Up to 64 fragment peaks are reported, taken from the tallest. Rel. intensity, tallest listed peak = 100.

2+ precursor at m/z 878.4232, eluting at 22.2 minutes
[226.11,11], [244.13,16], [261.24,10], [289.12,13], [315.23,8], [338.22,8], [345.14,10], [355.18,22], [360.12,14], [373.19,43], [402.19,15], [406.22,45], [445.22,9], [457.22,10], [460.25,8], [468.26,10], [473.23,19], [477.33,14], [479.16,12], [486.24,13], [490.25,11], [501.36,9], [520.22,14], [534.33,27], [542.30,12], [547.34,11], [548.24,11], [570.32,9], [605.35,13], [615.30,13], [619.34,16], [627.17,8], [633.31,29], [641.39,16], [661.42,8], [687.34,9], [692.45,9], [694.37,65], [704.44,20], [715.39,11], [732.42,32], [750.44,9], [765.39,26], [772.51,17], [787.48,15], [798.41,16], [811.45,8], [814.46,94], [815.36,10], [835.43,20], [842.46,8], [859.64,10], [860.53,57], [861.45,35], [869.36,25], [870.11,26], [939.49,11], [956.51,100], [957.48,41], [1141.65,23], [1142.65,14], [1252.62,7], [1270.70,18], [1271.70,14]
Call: ENEIEGKPSGPASAQNK
Conf.: 0.90
Modified residues: none
Molecular formula: C72H118N22O29
Monoisotopic mass: 1754.8435 Da
Mass error: -6.6 ppm
Intensity explained: 38%
Bond coverage: 9 of 16
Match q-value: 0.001
Matched peaks: 261.24 y2, 460.25 y4, 547.34 y5, 715.39 y7, 956.51 y10, 1141.65 y12, 1270.70 y13, 692.45 y14(2+), 244.13 b2, 373.19 b3, 486.24 b4, 615.30 b5, 605.35 b12(2+), 842.46 y9-NH3, 939.49 y10-NH3, 1252.62 y13-H2O, 226.11 b2-H2O, 355.18 b3-H2O, 468.26 b4-H2O, 345.14 a3, 772.51 y8 or a7, 869.36 prec-H2O(2+), 957.48 y10+i, 1142.65 y12+i, 1271.70 y13+i

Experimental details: Pooled cell aggregates bead-beaten, 30 kDa filter washed, FASP with DTT/iodoacetamide and trypsin; nanoLC C18 30 min gradient, Orbitrap Fusion Lumos positive ESI data-dependent acquisition, label-free. Conditions of this sample: organism: enrichment culture (Acetobacterium wieringae and Comamonas sp.); material: cells; medium: H2/bicarbonate minimal medium; treatment: no isoprene; time: 10 days. Digestion of the proteins employed trypsin. Instrument: Orbitrap Fusion Lumos; fragmentation: HCD. MS2 resolution: low (0.5 m/z tolerance).